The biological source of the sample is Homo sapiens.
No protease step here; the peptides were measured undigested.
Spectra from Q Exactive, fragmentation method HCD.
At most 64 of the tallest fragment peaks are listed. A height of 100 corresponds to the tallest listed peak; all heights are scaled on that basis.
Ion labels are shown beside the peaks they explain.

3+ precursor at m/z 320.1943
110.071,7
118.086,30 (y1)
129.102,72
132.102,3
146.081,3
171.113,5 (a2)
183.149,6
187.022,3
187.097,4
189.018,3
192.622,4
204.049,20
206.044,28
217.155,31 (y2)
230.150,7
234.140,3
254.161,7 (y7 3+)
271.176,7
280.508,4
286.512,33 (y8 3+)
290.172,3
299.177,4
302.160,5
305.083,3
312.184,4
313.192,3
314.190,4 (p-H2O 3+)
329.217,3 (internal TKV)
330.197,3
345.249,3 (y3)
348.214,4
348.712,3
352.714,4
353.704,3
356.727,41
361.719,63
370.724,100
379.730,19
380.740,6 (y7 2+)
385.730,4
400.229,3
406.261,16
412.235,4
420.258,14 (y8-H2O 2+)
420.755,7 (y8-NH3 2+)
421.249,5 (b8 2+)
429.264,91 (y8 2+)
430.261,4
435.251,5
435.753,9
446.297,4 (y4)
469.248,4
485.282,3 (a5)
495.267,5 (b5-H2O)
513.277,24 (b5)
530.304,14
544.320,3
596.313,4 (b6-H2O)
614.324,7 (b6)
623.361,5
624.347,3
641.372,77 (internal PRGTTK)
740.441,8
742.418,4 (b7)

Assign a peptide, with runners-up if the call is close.
TPRGTTKVV, 99%